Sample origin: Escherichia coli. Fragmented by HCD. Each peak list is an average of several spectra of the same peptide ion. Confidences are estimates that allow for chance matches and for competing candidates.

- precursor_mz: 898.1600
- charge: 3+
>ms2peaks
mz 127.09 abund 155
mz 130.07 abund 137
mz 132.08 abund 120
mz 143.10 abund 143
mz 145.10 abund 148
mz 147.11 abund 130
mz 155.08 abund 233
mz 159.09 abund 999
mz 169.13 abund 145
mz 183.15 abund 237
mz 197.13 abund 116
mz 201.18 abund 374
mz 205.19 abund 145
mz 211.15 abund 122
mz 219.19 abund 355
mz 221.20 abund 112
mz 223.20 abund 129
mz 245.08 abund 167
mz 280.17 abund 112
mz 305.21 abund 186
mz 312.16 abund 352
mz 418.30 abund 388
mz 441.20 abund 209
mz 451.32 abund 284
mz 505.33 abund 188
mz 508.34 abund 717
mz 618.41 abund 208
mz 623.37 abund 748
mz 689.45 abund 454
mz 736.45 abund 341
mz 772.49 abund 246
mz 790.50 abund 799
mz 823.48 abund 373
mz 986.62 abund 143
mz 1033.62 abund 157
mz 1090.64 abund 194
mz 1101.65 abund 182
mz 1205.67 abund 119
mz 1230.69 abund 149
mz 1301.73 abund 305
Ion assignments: 451.32 y1 | 508.34 y2 | 623.37 y3 | 736.45 y4 | 823.48 y5 | 1033.62 y7 | 1090.64 y8 | 1205.67 y9 | 418.30 b1 | 505.33 b2 | 618.41 b3 | 689.45 b4 | 790.50 b5 | 986.62 b7 | 1101.65 b8 | 1230.69 b9 | 1301.73 b10 | 772.49 b5-H2O | 127.09 GP-CO internal | 155.08 GP internal | 169.13 PV-CO internal | 183.15 PL-CO internal | 197.13 PV internal | 211.15 PL internal | 245.08 DE internal | 312.16 PVD internal | 441.20 PVDE internal | 159.09 imm(W) | 305.21 cleaved tag
Proposed sequence: [+304.2054]-LSLATPVDEAWDGPLSLN[+0.9840]GK[+304.2054]
Reliability: very strong
Protein's organism: Escherichia coli; Order not shown by the fragments: P6-V7, P14-L15